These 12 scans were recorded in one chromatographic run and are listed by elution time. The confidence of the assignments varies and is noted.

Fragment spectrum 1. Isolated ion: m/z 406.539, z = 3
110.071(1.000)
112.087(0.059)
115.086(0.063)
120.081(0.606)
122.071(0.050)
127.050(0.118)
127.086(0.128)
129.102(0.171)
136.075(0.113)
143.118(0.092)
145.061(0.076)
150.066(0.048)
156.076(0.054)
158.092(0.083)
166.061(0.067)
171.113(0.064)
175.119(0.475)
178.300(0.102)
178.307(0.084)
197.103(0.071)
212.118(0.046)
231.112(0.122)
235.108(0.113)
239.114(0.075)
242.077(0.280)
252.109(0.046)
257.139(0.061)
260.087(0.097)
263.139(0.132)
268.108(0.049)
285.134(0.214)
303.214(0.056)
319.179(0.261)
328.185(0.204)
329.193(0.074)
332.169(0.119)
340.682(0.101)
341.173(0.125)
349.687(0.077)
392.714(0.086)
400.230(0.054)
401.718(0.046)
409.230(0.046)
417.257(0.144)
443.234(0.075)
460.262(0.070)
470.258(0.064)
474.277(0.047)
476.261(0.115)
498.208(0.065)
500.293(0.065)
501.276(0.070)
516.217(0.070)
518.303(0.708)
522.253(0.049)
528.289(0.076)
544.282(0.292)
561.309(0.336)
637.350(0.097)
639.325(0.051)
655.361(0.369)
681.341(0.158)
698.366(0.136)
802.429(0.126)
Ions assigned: none made
Interpretation: no confident match
Neutral mass: 1216.595 Da

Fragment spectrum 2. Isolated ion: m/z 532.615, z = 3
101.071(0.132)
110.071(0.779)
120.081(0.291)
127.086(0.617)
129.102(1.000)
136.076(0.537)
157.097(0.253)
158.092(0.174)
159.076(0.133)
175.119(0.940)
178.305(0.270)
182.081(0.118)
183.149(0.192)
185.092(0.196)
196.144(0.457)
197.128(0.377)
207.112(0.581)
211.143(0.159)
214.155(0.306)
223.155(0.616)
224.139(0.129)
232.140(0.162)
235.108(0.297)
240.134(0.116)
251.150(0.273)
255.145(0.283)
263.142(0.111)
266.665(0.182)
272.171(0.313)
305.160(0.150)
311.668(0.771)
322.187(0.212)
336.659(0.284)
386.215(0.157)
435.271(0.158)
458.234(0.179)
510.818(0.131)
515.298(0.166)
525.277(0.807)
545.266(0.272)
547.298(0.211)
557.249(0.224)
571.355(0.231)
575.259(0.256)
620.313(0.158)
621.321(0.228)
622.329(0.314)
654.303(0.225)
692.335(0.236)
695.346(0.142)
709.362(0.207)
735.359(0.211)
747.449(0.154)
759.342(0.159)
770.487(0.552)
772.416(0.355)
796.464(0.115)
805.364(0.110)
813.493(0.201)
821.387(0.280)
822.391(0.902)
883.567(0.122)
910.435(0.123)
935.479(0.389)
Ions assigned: none made
Interpretation: no confident match
Neutral mass: 1594.823 Da

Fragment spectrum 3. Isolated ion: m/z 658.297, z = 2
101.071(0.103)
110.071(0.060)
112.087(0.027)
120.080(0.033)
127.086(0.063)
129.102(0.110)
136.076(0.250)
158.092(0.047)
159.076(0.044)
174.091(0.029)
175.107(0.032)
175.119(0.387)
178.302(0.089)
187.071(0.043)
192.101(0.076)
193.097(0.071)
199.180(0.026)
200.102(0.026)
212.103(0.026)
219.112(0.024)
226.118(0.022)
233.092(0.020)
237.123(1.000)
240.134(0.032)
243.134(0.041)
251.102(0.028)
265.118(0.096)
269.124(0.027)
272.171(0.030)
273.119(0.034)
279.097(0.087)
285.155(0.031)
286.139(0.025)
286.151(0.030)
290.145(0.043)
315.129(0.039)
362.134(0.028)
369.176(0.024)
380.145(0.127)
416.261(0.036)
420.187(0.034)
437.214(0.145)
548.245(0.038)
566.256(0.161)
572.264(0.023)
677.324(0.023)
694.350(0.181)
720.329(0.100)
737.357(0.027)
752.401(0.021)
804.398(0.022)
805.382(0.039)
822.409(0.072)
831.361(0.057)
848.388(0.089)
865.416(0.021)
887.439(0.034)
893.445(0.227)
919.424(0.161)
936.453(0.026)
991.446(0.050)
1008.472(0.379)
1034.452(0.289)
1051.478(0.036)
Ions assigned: 175.119 = y1+ +R, 290.145 = y2+ +D, 437.214 = y3+ +F, 566.256 = y4+ +E, 737.357 = y5+ +K[Carbamyl], 865.416 = y6+ +Q, 936.453 = y7+ +A, 1051.478 = y8+ +D, 265.118 = b2+ +TY, 380.145 = b3+ +D, 158.092 = y1-NH3+, 273.119 = y2-NH3+, 420.187 = y3-NH3+, 548.245 = y4-H2O+, 720.329 = y5-NH3+, 848.388 = y6-NH3+, 919.424 = y7-NH3+, 1034.452 = y8-NH3+, 362.134 = b3-H2O+, 237.123 = a2+, 159.076 = internal DA-CO, 187.071 = internal DA, 200.102 = internal AQ, 251.102 = internal YD-CO, 279.097 = internal YD, 315.129 = internal DAQ, 101.071 = Q immonium, 112.087 = R-NH3 immonium, 120.080 = F immonium, 136.076 = Y immonium
Interpretation: TYDAQK[Carbamyl]EFDR
ID confidence: less likely
Could also be: [Carbamyl]-TYDAQKEFDR [less likely]
Neutral mass: 1314.579 Da

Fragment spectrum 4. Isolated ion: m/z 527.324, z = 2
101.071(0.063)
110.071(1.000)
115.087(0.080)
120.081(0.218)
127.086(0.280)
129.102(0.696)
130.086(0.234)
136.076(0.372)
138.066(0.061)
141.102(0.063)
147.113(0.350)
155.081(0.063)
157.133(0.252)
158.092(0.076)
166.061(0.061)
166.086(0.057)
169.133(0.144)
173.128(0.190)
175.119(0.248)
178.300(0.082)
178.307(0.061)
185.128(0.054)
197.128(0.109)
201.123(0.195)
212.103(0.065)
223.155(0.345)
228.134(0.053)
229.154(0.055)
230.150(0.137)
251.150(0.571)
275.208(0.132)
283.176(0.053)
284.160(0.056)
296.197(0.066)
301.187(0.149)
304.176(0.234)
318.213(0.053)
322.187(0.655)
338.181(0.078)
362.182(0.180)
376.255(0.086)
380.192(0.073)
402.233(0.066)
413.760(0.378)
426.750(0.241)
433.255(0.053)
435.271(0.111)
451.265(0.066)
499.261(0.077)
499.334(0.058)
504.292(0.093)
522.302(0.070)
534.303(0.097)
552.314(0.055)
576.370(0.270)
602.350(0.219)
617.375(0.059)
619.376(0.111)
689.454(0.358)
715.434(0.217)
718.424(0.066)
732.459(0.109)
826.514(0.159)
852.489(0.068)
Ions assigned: 147.113 = y1+ +K, 318.213 = y2+ +K[Carbamyl], 619.376 = y5+ +SLT, 732.459 = y6+ +L, 185.128 = b2+ +AL, 322.187 = b3+ +H, 435.271 = b4+ +L, 522.302 = b5+ +S, 129.102 = y1-H2O+, 130.086 = y1-NH3+, 301.187 = y2-NH3+, 402.233 = y3-NH3+, 602.350 = y5-NH3+, 715.434 = y6-NH3+, 852.489 = y7-NH3+, 426.750 = y7-NH3++, 304.176 = b3-H2O+, 504.292 = b5-H2O+, 617.375 = b6-H2O+, 718.424 = b7-H2O+, 157.133 = a2+, 338.181 = internal HLS, 451.265 = internal LHLS, 110.071 = H immonium
Interpretation: ALHLSLTK[Carbamyl]K
ID confidence: highly likely
From protein: Cytochrome b-c1 complex subunit 7 (O3P69_011198, A0AAW0SWE5)
Neutral mass: 1052.633 Da

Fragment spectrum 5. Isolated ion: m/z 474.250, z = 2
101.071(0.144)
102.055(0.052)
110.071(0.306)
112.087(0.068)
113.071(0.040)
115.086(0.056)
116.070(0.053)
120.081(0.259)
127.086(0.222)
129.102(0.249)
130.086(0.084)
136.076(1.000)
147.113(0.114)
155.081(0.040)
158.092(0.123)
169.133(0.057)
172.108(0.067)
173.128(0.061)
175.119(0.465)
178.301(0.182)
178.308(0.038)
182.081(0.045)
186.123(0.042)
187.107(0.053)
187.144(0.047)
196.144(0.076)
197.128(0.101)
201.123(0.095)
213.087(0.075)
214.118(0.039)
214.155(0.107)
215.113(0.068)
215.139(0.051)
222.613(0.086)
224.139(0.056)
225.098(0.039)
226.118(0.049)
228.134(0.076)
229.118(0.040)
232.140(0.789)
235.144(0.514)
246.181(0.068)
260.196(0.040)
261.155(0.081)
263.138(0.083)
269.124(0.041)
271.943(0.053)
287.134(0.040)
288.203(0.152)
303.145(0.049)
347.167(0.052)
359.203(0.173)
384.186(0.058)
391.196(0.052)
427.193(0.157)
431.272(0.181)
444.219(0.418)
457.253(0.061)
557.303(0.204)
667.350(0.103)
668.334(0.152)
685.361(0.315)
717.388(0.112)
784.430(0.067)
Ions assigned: 175.119 = y1+ +R, 232.140 = y2+ +G, 347.167 = y3+ +D, 444.219 = y4+ +P, 222.613 = y4++, 557.303 = y5+ +L, 685.361 = y6+ +Q, 784.430 = y7+ +V, 263.138 = b2+ +YV, 391.196 = b3+ +Q, 158.092 = y1-NH3+, 215.113 = y2-NH3+, 427.193 = y4-NH3+, 667.350 = y6-H2O+, 668.334 = y6-NH3+, 235.144 = a2+, 213.087 = internal PD, 228.134 = internal VQ, 101.071 = Q immonium, 112.087 = R-NH3 immonium, 136.076 = Y immonium
Interpretation: YVQLPDGR
ID confidence: almost certain
Neutral mass: 946.485 Da
Termini: one end was not made by the enzyme

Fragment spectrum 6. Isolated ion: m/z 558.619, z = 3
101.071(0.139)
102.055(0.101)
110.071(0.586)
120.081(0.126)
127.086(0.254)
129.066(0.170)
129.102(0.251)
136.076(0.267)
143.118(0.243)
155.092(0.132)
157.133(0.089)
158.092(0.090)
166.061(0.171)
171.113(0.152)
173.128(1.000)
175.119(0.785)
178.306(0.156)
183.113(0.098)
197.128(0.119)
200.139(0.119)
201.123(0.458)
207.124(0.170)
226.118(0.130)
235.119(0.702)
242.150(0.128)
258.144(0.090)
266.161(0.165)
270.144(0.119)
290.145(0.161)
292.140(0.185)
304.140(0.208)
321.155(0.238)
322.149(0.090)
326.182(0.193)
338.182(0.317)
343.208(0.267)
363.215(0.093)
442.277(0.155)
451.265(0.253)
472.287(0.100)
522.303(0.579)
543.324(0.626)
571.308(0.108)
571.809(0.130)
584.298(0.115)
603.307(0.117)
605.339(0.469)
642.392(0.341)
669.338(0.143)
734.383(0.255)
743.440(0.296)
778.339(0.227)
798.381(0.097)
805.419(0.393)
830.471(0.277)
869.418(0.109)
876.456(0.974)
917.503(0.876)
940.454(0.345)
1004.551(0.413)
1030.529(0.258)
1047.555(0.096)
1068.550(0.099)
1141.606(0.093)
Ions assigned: none made
Interpretation: no reliable match
Neutral mass: 1672.835 Da

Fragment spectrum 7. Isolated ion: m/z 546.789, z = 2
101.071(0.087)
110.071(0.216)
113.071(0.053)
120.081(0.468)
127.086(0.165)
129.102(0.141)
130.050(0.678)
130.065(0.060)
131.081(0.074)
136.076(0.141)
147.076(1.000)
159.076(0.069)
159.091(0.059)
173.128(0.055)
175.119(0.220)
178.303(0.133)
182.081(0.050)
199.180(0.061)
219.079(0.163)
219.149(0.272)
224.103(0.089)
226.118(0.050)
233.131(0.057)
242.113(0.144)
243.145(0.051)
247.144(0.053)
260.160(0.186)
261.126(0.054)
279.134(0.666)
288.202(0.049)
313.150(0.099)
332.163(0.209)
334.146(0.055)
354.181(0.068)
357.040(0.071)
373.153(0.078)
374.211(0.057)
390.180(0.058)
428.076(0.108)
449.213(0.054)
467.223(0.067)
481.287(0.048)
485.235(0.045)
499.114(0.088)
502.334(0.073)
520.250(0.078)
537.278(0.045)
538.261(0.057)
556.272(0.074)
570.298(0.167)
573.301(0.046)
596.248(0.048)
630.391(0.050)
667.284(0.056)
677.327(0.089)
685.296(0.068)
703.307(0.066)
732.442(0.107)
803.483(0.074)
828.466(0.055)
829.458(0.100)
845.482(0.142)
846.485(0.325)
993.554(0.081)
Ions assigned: 147.076 = y1+ +Q, 260.160 = y2+ +L, 159.076 = b2+ +AS, 573.301 = b6+, 130.050 = y1-NH3+, 242.113 = b3-H2O+, 313.150 = b4-H2O+, 485.235 = b5-NH3+, 556.272 = b6-NH3+, 703.307 = b7-NH3+, 131.081 = a2+, 332.163 = internal AM[Oxidation]L, 374.211 = internal M[Oxidation]LL, 390.180 = internal K[Carbamyl]AM[Oxidation], 101.071 = Q immonium
Interpretation: ASTAK[Carbamyl]AM[Oxidation]LLQ
ID confidence: about even
Neutral mass: 1091.563 Da

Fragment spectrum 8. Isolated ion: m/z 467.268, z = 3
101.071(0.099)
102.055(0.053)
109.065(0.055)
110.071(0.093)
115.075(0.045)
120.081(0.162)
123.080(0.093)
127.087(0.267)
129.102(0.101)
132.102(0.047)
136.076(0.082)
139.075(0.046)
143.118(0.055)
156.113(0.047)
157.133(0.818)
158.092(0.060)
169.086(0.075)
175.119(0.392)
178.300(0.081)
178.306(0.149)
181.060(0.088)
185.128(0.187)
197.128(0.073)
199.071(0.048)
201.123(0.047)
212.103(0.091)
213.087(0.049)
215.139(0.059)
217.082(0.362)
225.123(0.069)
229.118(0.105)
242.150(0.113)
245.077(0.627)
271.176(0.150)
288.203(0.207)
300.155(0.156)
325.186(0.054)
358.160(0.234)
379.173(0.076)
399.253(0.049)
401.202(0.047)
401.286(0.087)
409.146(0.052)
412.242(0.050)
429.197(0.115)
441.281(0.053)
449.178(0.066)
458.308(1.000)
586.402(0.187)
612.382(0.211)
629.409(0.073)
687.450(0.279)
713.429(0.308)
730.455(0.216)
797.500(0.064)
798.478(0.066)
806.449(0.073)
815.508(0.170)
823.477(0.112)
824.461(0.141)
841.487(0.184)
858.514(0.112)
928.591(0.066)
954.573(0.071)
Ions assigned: 175.119 = y1+ +R, 288.203 = y2+ +I, 401.286 = y3+ +L, 458.308 = y4+ +G, 629.409 = y5+ +K[Carbamyl], 730.455 = y6+ +T, 858.514 = y7+ +Q, 185.128 = b2+ +AL, 300.155 = b3+ +D, 429.197 = b4+ +E, 158.092 = y1-NH3+, 271.176 = y2-NH3+, 441.281 = y4-NH3+, 612.382 = y5-NH3+, 713.429 = y6-NH3+, 841.487 = y7-NH3+, 954.573 = y8-NH3+, 157.133 = a2+, 401.202 = a4+, 201.123 = internal LD-CO, 217.082 = internal DE-CO, 229.118 = internal LD, 242.150 = internal LQ, 245.077 = internal DE, 358.160 = internal LDE, 101.071 = Q immonium, 102.055 = E immonium
Interpretation: ALDELQTK[Carbamyl]GLIR
ID confidence: highly likely
From protein: 40S ribosomal protein S25 (O3P69_004598, A0AAW0UCQ0)
Neutral mass: 1398.782 Da

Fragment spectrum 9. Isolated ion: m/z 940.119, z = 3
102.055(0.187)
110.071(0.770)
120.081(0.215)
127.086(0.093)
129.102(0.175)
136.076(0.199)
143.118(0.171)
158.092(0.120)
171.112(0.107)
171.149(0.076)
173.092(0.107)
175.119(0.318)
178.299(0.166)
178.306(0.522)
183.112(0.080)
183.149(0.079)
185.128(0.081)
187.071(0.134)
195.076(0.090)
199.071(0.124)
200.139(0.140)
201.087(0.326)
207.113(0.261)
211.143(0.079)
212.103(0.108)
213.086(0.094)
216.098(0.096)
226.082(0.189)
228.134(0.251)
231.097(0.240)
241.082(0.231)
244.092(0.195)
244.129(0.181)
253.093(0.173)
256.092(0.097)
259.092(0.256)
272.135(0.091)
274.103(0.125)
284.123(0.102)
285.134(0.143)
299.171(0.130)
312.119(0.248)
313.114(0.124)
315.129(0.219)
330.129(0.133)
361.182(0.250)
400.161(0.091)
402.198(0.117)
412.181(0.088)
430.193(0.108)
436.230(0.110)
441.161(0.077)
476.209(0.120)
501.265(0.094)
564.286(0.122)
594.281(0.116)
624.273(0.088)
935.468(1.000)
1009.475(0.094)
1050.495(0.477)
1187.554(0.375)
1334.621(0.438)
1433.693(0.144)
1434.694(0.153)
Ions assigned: 175.119 = y1+ +R, 436.230 = y3+ +FN, 564.286 = y4+ +Q, 935.468 = y8+, 1050.495 = y9+ +D, 1187.554 = y10+ +H, 594.281 = y10++, 1334.621 = y11+ +F, 1433.693 = y12+ +V, 259.092 = b2+ +EE, 330.129 = b3+ +A, 158.092 = y1-NH3+, 272.135 = y2-NH3+, 241.082 = b2-H2O+, 312.119 = b3-H2O+, 441.161 = b4-H2O+, 102.055 = a1+, 231.097 = a2+, 143.118 = internal AV-CO, 171.112 = internal AV, 173.092 = internal EA-CO, 185.128 = internal IA, 187.071 = internal GE, 200.139 = internal NI-CO, 201.087 = internal EA, 216.098 = internal EN-CO, 226.082 = internal EN-H2O, 228.134 = internal NI, 244.092 = internal EN, 244.129 = internal SGV, 253.093 = internal HD, 256.092 = internal GES-H2O, 274.103 = internal GES, 285.134 = internal FH, 299.171 = internal NIA, 315.129 = internal AEN, 400.161 = internal FHD, 110.071 = H immonium, 120.081 = F immonium, 1434.694 = y12+ iso1
Interpretation: EEAENIAVVGESGVVFHDGSNIQFNR via the M+1 peak
ID confidence: highly likely
Neutral mass: 2817.335 Da (M+1 peak)

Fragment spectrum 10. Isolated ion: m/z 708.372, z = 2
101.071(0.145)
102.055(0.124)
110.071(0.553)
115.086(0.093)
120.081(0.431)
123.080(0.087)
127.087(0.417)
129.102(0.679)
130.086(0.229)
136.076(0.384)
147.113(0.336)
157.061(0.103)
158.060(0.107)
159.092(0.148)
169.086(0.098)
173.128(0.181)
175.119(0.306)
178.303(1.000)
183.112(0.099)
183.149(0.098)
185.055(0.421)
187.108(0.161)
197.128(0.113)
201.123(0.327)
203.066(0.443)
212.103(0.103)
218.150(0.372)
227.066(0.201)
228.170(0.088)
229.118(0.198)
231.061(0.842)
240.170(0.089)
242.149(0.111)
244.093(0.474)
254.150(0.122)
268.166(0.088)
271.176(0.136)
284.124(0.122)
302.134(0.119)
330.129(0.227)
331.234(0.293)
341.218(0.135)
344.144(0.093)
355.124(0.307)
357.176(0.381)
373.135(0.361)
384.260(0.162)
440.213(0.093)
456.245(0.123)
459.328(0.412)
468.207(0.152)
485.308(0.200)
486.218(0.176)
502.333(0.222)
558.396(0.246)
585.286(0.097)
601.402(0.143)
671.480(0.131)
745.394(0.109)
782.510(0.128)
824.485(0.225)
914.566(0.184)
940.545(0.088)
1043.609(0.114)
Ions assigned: none made
Interpretation: unknown
Neutral mass: 1414.729 Da

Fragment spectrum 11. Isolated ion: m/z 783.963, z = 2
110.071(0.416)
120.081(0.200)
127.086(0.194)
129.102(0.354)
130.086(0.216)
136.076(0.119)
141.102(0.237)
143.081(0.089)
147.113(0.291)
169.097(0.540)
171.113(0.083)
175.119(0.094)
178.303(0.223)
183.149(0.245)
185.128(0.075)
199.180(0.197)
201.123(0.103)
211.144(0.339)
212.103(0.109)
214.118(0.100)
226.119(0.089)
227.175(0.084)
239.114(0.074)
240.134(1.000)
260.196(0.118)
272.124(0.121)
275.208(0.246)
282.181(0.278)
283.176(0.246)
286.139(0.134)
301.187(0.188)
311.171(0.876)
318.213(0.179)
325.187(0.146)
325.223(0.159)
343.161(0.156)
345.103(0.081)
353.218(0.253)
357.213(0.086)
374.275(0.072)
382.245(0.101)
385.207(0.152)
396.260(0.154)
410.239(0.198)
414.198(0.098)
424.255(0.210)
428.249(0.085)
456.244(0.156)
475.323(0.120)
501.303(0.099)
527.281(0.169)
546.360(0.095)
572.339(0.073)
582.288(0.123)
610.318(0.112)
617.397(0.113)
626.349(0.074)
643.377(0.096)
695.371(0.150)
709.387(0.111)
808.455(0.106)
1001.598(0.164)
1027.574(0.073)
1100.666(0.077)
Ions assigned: none made
Interpretation: unidentified
Neutral mass: 1565.911 Da

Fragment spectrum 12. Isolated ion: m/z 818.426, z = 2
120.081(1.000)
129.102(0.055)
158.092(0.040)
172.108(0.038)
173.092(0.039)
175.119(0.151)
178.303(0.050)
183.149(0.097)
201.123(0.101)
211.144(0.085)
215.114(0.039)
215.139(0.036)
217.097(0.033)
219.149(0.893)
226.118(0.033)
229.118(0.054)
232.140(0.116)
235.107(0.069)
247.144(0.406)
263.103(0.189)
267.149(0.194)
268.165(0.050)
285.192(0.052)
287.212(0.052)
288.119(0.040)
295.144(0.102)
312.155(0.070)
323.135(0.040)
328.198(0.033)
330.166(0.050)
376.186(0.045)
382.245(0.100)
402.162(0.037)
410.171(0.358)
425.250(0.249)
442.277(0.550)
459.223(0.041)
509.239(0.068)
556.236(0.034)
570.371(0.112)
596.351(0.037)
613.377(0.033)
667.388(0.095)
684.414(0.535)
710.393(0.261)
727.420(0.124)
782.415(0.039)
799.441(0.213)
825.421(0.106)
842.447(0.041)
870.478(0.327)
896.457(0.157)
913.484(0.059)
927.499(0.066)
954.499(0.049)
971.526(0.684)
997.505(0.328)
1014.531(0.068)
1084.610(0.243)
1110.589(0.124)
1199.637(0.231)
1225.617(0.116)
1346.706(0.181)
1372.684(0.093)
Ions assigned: 175.119 = y1+ +R, 232.140 = y2+ +G, 442.277 = y4+ +PL, 570.371 = y5+ +K, 684.414 = y6+ +N, 799.441 = y7+ +D, 870.478 = y8+ +A, 971.526 = y9+ +T, 1084.610 = y10+ +I, 1199.637 = y11+ +D, 1346.706 = y12+ +F, 158.092 = y1-NH3+, 215.114 = y2-NH3+, 328.198 = y3-NH3+, 425.250 = y4-NH3+, 667.388 = y6-NH3+, 782.415 = y7-NH3+, 954.499 = y9-NH3+, 173.092 = internal TA, 183.149 = internal PL-CO, 201.123 = internal DI-CO, 211.144 = internal PL, 215.139 = internal IT, 229.118 = internal DI, 235.107 = internal FD-CO, 263.103 = internal FD, 267.149 = internal FF-CO, 268.165 = internal PLG, 288.119 = internal TAD, 295.144 = internal FF, 312.155 = internal DIT-H2O, 330.166 = internal DIT, 376.186 = internal FDI, 402.162 = internal TADN, 410.171 = internal FFD, 120.081 = F immonium
Interpretation: [Carbamyl]-VFFDITADNKPLGR
ID confidence: about even
Neutral mass: 1634.837 Da

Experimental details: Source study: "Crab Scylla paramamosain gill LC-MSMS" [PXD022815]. This one is from Scylla paramamosain. The peptides come from proteins digested with trypsin. The measurements used Orbitrap Fusion Lumos as the mass spectrometer and HCD for fragmentation.